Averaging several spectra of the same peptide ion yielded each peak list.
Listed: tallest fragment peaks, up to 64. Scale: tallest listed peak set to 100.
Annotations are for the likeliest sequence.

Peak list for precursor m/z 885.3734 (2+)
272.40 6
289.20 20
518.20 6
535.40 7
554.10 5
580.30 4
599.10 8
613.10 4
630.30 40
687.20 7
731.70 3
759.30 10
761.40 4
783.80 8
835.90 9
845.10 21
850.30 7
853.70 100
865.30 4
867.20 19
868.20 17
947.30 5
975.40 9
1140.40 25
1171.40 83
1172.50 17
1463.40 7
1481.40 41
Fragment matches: y2+ (289.20); y5+ (630.30); y6+ (759.30); y8+ (975.40); y10+ (1171.40); y14++ (850.30); b5+ (599.10); b10+ (1140.40); b13+ (1481.40); y5-NH3+ (613.10); y13-H2O++ (783.80); b8-NH3+ (865.30); b13-H2O+ (1463.40); y10+ 13C (1172.50)
Top candidate: ANEM(ox)HPVSEEPEDNR
Assignment confidence: probable, 90%
Could also be: none
Protein: Vacuolar transporter chaperone complex subunit 2 (vtc2, O13718)
Position in protein: 544-558
Protein's organism: Schizosaccharomyces pombe

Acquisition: Species of origin: Schizosaccharomyces pombe. MS/MS fragmentation: CID. Expect fragment mass errors of up to 0.5 m/z.